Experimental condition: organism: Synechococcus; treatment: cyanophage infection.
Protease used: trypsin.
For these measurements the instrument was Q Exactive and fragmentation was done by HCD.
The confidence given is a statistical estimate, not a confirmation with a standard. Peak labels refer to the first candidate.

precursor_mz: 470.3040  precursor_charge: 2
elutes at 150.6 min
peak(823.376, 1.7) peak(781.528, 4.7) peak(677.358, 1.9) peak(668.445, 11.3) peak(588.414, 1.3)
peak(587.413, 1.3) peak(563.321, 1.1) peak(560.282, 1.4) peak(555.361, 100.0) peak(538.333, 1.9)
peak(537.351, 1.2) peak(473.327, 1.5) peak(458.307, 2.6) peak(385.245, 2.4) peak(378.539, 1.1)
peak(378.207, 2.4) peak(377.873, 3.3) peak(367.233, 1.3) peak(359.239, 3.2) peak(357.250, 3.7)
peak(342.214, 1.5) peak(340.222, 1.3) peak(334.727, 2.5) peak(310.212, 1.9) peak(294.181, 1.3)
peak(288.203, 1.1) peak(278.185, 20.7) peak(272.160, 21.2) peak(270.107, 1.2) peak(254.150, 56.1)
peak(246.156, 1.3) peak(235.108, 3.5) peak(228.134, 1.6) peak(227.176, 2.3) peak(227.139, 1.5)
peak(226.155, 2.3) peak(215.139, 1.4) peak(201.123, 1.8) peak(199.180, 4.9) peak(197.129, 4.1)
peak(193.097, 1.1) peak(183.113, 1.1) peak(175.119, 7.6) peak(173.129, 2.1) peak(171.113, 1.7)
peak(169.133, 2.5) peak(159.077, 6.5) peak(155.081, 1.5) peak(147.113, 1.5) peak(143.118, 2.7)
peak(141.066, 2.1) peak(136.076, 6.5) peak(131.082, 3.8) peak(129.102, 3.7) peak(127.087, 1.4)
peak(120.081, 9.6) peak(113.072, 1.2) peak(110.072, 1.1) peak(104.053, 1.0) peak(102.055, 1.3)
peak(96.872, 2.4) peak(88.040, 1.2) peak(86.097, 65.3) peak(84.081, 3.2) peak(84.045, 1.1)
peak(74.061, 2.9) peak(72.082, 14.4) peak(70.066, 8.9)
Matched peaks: {"y1": 175.119, "y2": 246.156, "y3": 359.239, "y4": 458.307, "y5": 555.361, "y5^2": 278.185, "y6": 668.445, "y6^2": 334.727, "y7": 781.528, "b2": 159.077, "b3": 272.160, "b4": 385.245, "y3-NH3": 342.214, "y5-NH3": 538.333, "b2-H2O": 141.066, "b3-H2O": 254.150, "b4-H2O": 367.233, "a2": 131.082, "a4": 357.250, "int PV-CO": 169.133, "int PV": 197.129, "int LL-CO": 199.180, "int TL": 215.139, "int LL": 227.176, "int LPV": 310.212, "imm P": 70.066, "imm V": 72.082, "imm T": 74.061, "imm L/I": 86.097}
Putative IDs:
1) GTLLPVLAR: secure, 99%
Monoisotopic mass: 938.5913 Da
Observed mass: 938.593 Da